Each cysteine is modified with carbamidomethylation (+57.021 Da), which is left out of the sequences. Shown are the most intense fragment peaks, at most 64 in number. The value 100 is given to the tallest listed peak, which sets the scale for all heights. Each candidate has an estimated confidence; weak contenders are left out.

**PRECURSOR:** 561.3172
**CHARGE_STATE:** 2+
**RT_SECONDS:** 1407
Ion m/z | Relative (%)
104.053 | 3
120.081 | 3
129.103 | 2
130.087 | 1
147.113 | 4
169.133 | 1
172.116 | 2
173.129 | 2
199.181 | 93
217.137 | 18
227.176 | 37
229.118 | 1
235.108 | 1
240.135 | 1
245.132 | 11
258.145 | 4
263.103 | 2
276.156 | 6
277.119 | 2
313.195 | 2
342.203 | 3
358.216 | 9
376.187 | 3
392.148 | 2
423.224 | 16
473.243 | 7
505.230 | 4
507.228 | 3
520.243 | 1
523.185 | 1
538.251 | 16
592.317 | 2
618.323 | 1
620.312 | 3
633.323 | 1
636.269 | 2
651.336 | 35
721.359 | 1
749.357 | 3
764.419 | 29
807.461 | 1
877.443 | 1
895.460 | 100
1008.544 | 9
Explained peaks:
* 895.460 = y7
* 199.181 = a2
* 227.176 = b2
* 651.336 = y5
* 764.419 = y6
* 217.137 = internal IM-CO
* 423.224 = y3
* 538.251 = y4
* 245.132 = internal IM
* 1008.544 = y8
* 358.216 = b3
* 473.243 = internal MILD
* 276.156 = y2
* 505.230 = internal LDFE
* 147.113 = y1
* 258.145 = y2-H2O
* 376.187 = internal LDF
* 104.053 = Imm-M
* 342.203 = internal ILD
* 120.081 = Imm-F
* 392.148 = internal DFE
* 277.119 = internal FE
* 129.103 = y1-H2O
* 263.103 = internal DF
* 877.443 = y7-H2O
* 130.087 = y1-NH3
* 235.108 = internal DF-CO
* 520.243 = y4-H2O
* 229.118 = internal LD
* 633.323 = y5-H2O
Match: LIMILDFEK (99%)
Modified residues: none
Explained intensity: 94%
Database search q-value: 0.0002
Species: Vibrio cholerae

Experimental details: Origin (species): Vibrio cholerae O1 biovar El Tor str. N16961. Sample details: strain: N16961; material: membrane fraction; fraction: gel band 10. Proteolytic enzyme: trypsin. The experiment used Orbitrap Fusion Lumos as its mass spectrometer.